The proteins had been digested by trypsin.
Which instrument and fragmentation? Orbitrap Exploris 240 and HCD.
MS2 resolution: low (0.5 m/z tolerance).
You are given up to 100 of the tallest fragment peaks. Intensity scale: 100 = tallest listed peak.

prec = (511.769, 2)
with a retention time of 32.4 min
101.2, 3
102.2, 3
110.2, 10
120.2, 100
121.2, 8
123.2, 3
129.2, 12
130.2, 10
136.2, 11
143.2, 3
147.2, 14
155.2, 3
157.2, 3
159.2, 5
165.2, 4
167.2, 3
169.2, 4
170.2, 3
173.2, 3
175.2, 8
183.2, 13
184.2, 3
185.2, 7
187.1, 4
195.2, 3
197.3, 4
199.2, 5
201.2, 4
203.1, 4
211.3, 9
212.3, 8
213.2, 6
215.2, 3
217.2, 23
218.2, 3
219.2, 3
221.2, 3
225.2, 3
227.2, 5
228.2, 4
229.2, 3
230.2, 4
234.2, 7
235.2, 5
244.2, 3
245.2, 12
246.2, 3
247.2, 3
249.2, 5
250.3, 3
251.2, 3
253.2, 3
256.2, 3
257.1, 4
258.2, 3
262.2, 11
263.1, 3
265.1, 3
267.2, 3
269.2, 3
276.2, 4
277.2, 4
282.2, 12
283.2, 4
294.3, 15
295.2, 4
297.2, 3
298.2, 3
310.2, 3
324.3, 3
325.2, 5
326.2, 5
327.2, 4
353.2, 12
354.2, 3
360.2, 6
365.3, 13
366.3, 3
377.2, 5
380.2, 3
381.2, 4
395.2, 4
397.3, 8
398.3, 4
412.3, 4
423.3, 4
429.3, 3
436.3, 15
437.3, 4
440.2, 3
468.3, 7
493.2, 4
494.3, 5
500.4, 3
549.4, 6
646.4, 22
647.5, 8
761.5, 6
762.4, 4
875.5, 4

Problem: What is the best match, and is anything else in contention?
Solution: FNDPIAAFK
Match probability: 0.99

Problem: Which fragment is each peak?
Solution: 646.4: y6+, 294.3: y2+, 436.3: y4+, 147.2: y1+, 365.3: y3+, 129.2: y1-H2O+, 245.2: b2-NH3+, 262.2: b2+, 647.5: y6+ isotope, 234.2: a2+, 549.4: y5+, 360.2: b3-NH3+, 761.5: y7+, 377.2: b3+, 875.5: y8+, 277.2: y2-NH3+, 437.3: y4+ isotope, 762.4: y7+ isotope, 276.2: y2-H2O+, 244.2: b2-H2O+, 366.3: y3+ isotope

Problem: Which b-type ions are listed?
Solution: b2 and b3.

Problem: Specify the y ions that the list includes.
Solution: y1, y2, y3, y4, y5, y6, y7 and y8.

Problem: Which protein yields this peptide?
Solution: Proline dehydrogenase (LOC411808, A0A7M7GPW1), residues 66 to 74.

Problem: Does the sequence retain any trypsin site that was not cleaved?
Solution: No missed cleavages.